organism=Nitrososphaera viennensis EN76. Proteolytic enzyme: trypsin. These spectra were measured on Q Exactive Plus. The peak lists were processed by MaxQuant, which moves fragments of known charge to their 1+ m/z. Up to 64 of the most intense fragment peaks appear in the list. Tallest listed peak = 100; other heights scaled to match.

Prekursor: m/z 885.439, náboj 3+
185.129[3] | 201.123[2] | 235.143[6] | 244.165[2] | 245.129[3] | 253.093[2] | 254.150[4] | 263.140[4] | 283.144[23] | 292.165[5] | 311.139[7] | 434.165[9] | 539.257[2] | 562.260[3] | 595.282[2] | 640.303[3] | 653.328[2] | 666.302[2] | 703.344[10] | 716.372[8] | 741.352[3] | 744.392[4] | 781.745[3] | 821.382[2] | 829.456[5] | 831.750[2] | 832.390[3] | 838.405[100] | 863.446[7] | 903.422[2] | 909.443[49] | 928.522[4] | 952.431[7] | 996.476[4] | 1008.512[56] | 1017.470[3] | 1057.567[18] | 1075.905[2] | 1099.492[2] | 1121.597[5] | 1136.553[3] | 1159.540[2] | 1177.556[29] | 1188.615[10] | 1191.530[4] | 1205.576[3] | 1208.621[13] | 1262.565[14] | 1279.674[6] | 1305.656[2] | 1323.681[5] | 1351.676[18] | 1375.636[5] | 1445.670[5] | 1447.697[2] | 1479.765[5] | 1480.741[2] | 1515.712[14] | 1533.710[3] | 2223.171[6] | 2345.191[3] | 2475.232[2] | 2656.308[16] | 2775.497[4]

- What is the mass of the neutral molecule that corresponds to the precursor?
  It is 2653.295 Da, since (m/z − 1.00728) × 3 gives that value.

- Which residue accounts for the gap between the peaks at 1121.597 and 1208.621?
  It works out to 87.024, which fits serine (S) (residue mass 87.032).

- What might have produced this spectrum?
  YFGGGIMEHAQALASIVAPTTNSYR - confident, 99%

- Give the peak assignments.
  185.13 AL internal, 201.12 SI internal, 283.14 a2, 311.14 b2, 539.26 y4, 595.28 b6, 640.30 y5, 741.35 y6, 821.38 y7-NH3, 838.41 y7, 909.44 y8, 1008.51 y9, 1121.60 y10, 1191.53 b11, 1208.62 y11, 1262.57 b12, 1279.67 y12, 1375.64 b13, 1515.71 b15-H2O, 1533.71 b15

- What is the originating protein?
  Glutamate--ammonia ligase (glnA2, A0A060HLL2), residues 312 to 336.

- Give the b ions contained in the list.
  b2, b6, b11, b12, b13 and b15.